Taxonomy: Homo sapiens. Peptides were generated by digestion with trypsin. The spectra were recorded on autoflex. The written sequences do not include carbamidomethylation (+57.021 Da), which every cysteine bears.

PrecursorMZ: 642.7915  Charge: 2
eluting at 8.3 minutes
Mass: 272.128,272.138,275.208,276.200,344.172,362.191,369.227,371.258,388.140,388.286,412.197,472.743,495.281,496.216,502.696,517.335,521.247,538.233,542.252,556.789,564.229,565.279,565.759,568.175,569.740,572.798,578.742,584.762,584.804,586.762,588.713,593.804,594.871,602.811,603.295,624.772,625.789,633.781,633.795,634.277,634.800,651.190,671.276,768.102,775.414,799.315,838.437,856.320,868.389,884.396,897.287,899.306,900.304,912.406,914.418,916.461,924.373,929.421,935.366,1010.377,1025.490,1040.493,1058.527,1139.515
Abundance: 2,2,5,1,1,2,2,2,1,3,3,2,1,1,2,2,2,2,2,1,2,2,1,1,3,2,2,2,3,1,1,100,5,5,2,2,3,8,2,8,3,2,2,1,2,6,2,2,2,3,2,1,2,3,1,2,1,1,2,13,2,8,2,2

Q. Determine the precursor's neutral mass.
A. That works out to 1283.568 Da: (m/z − 1.00728) × 2.

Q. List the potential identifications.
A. RDAS(+79.97)EEELKK
P(correct): 99%

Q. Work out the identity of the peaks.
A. y2 at 275.21, y3 at 388.29, y4 at 517.34, y6 at 775.41, b2 at 272.14, b7 at 897.29, b8 at 1010.38, b9²⁺ at 569.74, b4-H3PO4 at 412.20, b7-H3PO4 at 799.32, b8-H3PO4 at 912.41, b9-H3PO4 at 1040.49, prec-H3PO4²⁺ at 593.80, prec-H2O²⁺ at 633.80, prec-NH3²⁺ at 634.28

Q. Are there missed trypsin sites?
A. Total missed: 2 (after R1 and K9).

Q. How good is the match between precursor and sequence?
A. The deviation from the calculated m/z of 642.7952 is -5.8 ppm.